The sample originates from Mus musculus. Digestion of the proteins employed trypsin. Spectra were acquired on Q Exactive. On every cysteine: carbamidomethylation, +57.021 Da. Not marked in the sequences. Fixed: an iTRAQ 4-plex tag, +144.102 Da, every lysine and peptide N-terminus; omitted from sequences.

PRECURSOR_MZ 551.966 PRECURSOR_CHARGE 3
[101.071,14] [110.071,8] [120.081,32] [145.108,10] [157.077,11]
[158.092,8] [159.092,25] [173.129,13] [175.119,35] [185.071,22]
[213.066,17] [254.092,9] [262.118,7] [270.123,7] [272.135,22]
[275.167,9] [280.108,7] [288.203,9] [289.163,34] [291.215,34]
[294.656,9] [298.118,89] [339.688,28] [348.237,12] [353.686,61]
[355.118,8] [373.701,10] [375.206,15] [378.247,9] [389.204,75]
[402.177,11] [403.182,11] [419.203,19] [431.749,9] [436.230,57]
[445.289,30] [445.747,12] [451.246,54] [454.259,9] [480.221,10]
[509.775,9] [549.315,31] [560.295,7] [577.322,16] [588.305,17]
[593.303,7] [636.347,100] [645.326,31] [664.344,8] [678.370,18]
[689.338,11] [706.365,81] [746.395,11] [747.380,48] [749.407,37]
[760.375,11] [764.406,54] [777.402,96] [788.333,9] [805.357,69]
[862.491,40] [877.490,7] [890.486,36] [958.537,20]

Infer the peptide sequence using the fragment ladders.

With a charge of 3+, the precursor at m/z 551.966 amounts to 1652.876 Da as a neutral molecule.

y-ion ladder, read starting at the C-terminus, from H2O plus a proton (19.018):
y1 175.119: +156.101 = R
y2 289.163: +114.044 = N
y3 436.230: +147.067 = F
y4 549.315: +113.085 = L/I
y5 636.347: +87.032 = S
y6 764.406: +128.059 = Q
y7 877.490: +113.084 = L/I
From the final y ion to the full peptide (MH+): 776.39 = residues not identified by this step

From a start of one proton (1.007), the b ions read from the N-terminal end:
b 577.322: +576.315 = a gap that may be C(+57.02) + K(+144.10), after taking off the terminal +144.10 (this step gives no order)
b 706.365: +129.043 = E
b 777.402: +71.037 = A
b 890.486: +113.084 = L/I

The steps fix (576.315 Da)EALQSLFNR, where a mass stands for residues that they leave open. Read L as L or I.

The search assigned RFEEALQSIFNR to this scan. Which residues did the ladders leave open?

[iTRAQ4plex]-RFE weighs 576.314, for the gap of 576.315.
Peptide mass: 1652.876 Da (calculated).

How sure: high, 99%
Identified fragments:
636.35 y5
777.40 b5
706.37 b4
389.20 b5++
353.69 b4++
436.23 y3
764.41 y6
747.38 y6-NH3
862.49 a6
749.41 a5
890.49 b6
175.12 y1
289.16 y2
120.08 imm(F)
549.32 y4
272.14 y2-NH3
419.20 y3-NH3
678.37 a4
577.32 b3
375.21 int IFN
101.07 imm(Q)
445.75 b6++
760.38 b5-NH3
689.34 b4-NH3
746.40 y6-H2O
145.11 intact tag
373.70 y6-H2O++
509.78 b7++
158.09 y1-NH3
877.49 y7
262.12 int FN
560.30 b3-NH3